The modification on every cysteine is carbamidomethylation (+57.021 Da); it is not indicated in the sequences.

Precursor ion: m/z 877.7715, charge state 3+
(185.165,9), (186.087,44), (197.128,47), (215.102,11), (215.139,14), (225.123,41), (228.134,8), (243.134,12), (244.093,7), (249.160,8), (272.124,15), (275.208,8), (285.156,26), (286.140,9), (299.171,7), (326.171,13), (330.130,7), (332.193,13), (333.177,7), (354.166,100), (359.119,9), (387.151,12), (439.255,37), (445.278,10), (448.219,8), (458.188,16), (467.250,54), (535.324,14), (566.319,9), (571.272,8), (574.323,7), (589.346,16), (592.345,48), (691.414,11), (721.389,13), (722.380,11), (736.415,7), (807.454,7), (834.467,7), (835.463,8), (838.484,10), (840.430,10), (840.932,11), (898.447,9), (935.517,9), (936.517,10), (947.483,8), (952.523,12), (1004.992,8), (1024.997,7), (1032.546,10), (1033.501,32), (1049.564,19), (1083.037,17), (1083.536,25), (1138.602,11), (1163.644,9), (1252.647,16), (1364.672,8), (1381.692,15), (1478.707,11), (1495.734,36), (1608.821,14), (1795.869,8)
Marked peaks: 275.208 -> y2 +KK | 535.324 -> y4 +PY | 592.345 -> y5 +G | 691.414 -> y6 +V | 838.484 -> y7 +F | 952.523 -> y8 +N | 1138.602 -> y9 +W | 1252.647 -> y10 +N | 1381.692 -> y11 +E | 1495.734 -> y12 +N | 1608.821 -> y13 +L | 840.430 -> y14^2 +A | 947.483 -> y16^2 +VD | 1004.992 -> y17^2 +D | 1033.501 -> y18^2 +G | 1083.037 -> y19^2 +V | 225.123 -> b2 +(-17.03)-QI | 354.166 -> b3 +E | 467.250 -> b4 +I | 566.319 -> b5 +V | 1364.672 -> y11-17 | 1478.707 -> y12-17 | 1024.997 -> y18-17^2 | 197.128 -> a2 | 326.171 -> a3 | 439.255 -> a4 | 215.102 -> internal-DV | 215.139 -> internal-IE-28 | 228.134 -> internal-LN | 243.134 -> internal-IE | 244.093 -> internal-NE | 272.124 -> internal-VGD | 286.140 -> internal-VDA | 299.171 -> internal-ALN | 330.130 -> internal-DVD | 387.151 -> internal-GDVD | 840.932 -> y14^2+i | 1083.536 -> y19^2+i
What it could be:
1. (-17.03)-QIEIVGDVDALNENWNFVGPYKK (0.90)
PTMs: cyclisation to pyroglutamate on the N-terminus | Chemical formula: C121H179N29O37 | Backbone bonds with an ion: 18 of 22 | Protein match: Iron-sulfur cluster-binding protein (Cthe_1269, A3DEX2) | Neutral mass: 2630.293 Da | Order not shown by the fragments: Q1-I2, V8-D9, P20-Y21

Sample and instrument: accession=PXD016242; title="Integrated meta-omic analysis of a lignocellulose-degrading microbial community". A cellulose-degrading, methane-producing microbial consortium (SEM1b) enriched from a biogas reactor was grown on spruce cellulose and sampled over its life cycle at eight time points in triplicate flasks. Metaproteomics, with metatranscriptomics and metabolomics, was used to estimate absolute protein and RNA levels and protein-to-RNA ratios per population over time. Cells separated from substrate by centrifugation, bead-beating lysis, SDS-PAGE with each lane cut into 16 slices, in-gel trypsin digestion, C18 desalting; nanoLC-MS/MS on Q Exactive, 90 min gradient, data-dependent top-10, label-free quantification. Experimental condition: organism: SEM1b microbial consortium (Ruminiclostridium thermocellum, Coprothermobacter proteolyticus, Methanothermobacter thermautotrophicus and others); material: cells from culture; medium: spruce cellulose medium; time: 23 h. Digestion protease: trypsin. Fragmentation: HCD; instrument: Q Exactive.